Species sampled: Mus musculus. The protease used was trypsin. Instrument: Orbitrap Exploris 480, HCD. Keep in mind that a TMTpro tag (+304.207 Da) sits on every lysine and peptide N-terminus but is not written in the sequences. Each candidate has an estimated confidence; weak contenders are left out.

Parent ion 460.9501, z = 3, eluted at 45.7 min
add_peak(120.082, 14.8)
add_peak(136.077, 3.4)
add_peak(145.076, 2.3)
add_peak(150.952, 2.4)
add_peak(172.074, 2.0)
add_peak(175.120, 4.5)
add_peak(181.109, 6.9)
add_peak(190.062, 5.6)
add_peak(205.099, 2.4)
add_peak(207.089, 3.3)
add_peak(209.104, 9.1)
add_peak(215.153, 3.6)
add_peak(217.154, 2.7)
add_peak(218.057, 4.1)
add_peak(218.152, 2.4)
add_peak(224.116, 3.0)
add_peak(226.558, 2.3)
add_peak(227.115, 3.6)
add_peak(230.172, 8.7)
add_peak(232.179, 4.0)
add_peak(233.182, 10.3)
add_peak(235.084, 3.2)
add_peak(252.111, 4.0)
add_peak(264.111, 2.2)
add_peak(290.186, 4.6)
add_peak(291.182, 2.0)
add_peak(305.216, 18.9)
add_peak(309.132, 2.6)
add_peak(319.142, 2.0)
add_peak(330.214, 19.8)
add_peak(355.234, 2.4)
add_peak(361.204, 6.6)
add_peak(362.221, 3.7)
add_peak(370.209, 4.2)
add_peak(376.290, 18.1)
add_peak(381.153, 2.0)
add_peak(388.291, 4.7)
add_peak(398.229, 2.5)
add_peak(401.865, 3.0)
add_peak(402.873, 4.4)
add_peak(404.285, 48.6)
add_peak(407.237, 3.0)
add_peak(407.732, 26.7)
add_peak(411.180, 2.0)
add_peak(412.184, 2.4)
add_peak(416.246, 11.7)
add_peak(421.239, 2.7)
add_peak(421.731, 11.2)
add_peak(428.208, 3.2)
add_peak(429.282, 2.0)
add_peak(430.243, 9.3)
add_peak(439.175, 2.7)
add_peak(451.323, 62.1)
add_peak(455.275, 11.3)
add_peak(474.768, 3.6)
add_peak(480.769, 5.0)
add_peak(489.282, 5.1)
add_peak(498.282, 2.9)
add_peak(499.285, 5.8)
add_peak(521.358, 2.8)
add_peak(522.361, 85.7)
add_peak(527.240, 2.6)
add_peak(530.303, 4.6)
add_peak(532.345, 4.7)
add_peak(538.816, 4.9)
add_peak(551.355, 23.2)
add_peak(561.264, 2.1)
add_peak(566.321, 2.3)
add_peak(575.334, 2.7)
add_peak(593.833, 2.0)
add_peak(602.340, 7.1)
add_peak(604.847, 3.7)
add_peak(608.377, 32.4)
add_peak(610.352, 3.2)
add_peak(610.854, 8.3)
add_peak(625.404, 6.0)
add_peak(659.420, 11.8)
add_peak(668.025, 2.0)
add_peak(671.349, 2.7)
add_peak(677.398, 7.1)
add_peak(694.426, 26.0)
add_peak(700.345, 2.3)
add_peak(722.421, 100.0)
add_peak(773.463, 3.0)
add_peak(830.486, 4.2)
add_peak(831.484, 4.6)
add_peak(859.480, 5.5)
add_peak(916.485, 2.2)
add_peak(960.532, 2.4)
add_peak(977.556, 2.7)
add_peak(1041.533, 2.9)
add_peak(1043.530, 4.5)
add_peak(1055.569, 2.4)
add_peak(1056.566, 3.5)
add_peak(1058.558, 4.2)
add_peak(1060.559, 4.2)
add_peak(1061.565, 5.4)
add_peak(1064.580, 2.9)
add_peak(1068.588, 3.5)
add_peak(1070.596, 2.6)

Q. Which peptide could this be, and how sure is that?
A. {"VFGNHAK": "confident"}

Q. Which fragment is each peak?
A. [(722.421, "b4"), (522.361, "y2"), (451.323, "y1"), (404.285, "b1"), (608.377, "b3"), (694.426, "a4"), (551.355, "b2"), (330.214, "y3++"), (305.216, "cleaved tag"), (376.290, "a1"), (120.082, "imm(F)"), (659.420, "y3"), (455.275, "precursor-NH3+++"), (421.731, "b5-NH3++"), (430.243, "b5++"), (209.104, "int HA"), (181.109, "int HA-CO"), (859.480, "b5"), (489.282, "y6++"), (480.769, "y6-NH3++"), (831.484, "a5"), (830.486, "y5"), (252.111, "int NH"), (224.116, "int NH-CO"), (773.463, "y4"), (407.237, "y5-NH3++"), (421.239, "b5-H2O++"), (977.556, "y6"), (309.132, "int GNH"), (960.532, "y6-NH3"), (205.099, "int FG"), (319.142, "int FGN"), (172.074, "int GN")]

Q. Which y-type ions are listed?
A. y1, y2, y3, y4, y5 and y6.